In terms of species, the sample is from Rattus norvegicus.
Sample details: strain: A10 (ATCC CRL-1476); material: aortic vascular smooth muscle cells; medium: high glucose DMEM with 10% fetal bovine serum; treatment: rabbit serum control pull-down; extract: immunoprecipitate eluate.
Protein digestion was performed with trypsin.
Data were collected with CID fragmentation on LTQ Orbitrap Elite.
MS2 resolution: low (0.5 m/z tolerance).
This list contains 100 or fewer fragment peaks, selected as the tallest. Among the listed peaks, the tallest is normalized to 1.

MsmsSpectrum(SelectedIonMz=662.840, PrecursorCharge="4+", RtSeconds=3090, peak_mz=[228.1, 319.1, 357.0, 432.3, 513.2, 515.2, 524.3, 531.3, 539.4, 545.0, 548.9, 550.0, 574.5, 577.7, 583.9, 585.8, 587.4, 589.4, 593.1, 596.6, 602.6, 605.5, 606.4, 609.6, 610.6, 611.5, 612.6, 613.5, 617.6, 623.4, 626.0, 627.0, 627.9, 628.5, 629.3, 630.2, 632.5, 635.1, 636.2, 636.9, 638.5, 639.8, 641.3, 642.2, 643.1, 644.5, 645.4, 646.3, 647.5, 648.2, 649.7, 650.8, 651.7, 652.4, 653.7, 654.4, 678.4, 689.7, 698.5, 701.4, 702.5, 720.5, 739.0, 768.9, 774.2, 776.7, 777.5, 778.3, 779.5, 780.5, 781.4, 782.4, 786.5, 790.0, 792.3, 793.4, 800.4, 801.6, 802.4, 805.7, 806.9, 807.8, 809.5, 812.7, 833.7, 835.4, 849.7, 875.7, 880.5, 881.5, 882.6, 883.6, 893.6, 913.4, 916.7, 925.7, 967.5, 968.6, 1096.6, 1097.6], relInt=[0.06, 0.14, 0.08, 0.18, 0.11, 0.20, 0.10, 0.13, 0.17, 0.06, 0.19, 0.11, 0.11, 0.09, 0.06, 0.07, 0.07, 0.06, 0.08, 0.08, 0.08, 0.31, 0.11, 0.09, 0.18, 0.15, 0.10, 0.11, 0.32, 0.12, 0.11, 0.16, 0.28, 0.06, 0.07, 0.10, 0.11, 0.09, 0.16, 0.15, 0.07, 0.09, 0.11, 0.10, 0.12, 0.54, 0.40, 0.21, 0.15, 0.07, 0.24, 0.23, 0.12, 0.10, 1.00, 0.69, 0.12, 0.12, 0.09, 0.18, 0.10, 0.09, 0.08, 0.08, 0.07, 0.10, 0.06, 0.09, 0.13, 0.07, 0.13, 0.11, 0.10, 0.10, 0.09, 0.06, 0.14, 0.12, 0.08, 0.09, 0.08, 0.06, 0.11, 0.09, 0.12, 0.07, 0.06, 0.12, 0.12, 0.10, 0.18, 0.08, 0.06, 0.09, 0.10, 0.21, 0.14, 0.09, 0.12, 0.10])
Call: (cam)-FSTHESAAHAIVSVNGTTIEGHVVK
Conf.: doubtful
Not ruled out: FSTH(cam)ESAAHAIVSVNGTTIEGHVVK (doubtful); FSTHESAAH(cam)AIVSVNGTTIEGHVVK (doubtful); FSTHE(cam)SAAHAIVSVNGTTIEGHVVK (doubtful)
Observed mass: 2647.331 Da
Peak annotations for the leading candidate: y2-H2O = 228.1, y5 = 539.4, b10(2+) = 548.9, b11(2+) = 605.5, b13(2+) = 698.5, y14(2+) = 720.5, y7 = 781.4, y16(2+) = 812.7, b16(2+) = 833.7, y8 = 882.6, y8+i = 883.6, y18(2+) = 916.7, b10 = 1096.6, b10+i = 1097.6